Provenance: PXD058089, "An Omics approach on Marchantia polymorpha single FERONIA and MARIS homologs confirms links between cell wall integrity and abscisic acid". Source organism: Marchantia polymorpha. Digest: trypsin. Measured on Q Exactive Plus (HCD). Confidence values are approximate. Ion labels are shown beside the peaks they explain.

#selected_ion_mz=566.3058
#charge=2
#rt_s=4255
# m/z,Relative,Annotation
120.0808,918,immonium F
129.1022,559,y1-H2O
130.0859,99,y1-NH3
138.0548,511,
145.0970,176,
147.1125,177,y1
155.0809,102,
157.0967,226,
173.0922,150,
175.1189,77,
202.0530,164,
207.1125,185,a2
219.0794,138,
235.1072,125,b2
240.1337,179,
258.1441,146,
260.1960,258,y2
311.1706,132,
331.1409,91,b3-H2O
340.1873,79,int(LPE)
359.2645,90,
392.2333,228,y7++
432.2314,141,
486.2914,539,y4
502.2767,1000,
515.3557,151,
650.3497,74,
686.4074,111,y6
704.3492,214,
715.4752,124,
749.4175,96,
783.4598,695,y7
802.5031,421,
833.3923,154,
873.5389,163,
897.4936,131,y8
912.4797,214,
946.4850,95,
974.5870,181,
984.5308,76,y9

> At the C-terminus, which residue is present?
Lysine, symbol K.

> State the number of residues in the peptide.
Residue count: 10.

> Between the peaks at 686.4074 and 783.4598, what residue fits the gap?
For a gap of 97.0524, the match is proline (P), with residue mass 97.0528.

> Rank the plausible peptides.
FSNPSLPELK
Probability correct: 0.99
Probable co-eluting peptide: GVTASSIGVVLK [z=2] - b2 157.0967, b3 258.1441, y3 359.2645, y5 515.3557, y8 802.5031, y9 873.5389, y10 974.5870